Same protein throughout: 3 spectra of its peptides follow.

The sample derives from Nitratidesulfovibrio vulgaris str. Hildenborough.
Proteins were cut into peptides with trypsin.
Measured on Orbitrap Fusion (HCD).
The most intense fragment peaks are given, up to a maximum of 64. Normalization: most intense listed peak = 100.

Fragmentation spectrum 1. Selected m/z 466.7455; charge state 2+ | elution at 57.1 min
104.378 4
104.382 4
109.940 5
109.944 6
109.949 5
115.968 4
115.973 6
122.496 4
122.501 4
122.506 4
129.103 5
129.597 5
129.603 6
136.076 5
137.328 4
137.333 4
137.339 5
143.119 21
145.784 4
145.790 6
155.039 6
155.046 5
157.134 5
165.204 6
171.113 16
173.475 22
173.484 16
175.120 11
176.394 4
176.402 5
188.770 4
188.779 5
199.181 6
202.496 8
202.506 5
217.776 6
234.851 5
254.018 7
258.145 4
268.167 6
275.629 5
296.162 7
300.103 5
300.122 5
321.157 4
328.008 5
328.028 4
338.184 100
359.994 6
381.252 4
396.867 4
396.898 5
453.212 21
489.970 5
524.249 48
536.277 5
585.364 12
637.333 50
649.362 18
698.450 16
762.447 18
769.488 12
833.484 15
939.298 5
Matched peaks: 175.120 = y1, 338.184 = y2, 453.212 = y3, 524.249 = y4, 637.333 = y5, 296.162 = b3, 321.157 = y2-NH3, 268.167 = a3, 136.076 = Imm-Y
Peptide candidates:
1. [Gln->pyro-Glu]-QAILADYR (confidence 0.99)
Apparently also in the isolation window: VALLM[Oxidation]IEK, charge 2, m/z 466.78; its peaks: 171.113 = b2, 536.277 = y4, 649.362 = y5, 762.447 = y6, 833.484 = y7

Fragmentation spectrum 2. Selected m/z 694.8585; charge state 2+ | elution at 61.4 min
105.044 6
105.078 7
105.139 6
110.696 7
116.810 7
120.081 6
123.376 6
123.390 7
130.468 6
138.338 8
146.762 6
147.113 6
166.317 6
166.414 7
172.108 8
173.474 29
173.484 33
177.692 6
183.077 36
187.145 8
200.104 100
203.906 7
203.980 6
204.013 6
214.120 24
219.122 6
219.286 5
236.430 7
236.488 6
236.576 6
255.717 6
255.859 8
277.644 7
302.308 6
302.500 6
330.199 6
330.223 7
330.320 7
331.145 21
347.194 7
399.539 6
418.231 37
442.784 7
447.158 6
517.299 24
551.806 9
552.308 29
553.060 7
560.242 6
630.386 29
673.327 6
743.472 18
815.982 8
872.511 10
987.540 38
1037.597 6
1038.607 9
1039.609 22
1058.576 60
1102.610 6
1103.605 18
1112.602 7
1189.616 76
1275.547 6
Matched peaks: 147.113 = y1, 347.194 = y3, 418.231 = y4, 517.299 = y5, 630.386 = y6, 743.472 = y7, 872.511 = y8, 987.540 = y9, 1058.576 = y10, 1189.616 = y11, 200.104 = b2, 331.145 = b3, 183.077 = b2-NH3, 172.108 = a2, 447.158 = int MADE
Peptide candidates:
1. AQMADEIIVAAEK (confidence 0.99)

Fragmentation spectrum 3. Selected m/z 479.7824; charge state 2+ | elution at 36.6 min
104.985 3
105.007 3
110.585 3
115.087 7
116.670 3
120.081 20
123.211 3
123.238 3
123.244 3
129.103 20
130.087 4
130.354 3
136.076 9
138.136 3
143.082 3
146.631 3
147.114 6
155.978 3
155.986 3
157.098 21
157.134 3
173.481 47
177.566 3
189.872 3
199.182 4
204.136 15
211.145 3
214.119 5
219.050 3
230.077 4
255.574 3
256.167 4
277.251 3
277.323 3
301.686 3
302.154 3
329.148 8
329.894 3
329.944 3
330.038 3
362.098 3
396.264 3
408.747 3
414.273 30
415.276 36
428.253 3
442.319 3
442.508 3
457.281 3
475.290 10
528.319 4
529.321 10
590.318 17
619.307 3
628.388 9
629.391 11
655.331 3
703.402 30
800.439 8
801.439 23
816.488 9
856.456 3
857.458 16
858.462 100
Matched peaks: 147.114 = y1, 475.290 = y4, 590.318 = y5, 703.402 = y6, 816.488 = y7, 408.747 = y7++, 143.082 = b2, 256.167 = b3, 129.103 = y1-H2O, 130.087 = y1-NH3, 457.281 = y4-H2O, 115.087 = a2
Peptide candidates:
1. AAIIDKAEK (confidence 0.99)
Apparently also in the isolation window: VGGDVNPLGK, charge 2, m/z 478.26; its peaks: 157.098 = b2, 204.136 = y2, 214.119 = b3, 329.148 = b4, 414.273 = y4, 528.319 = y5, 856.456 = y9

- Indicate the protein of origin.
  ATP synthase subunit b (atpF, Q72E00).

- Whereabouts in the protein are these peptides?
  QAILADYR (90-97), AAIIDKAEK (105-113), AQMADEIIVAAEK (139-151).

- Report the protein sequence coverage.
  30 of 176 amino acid residues (17%).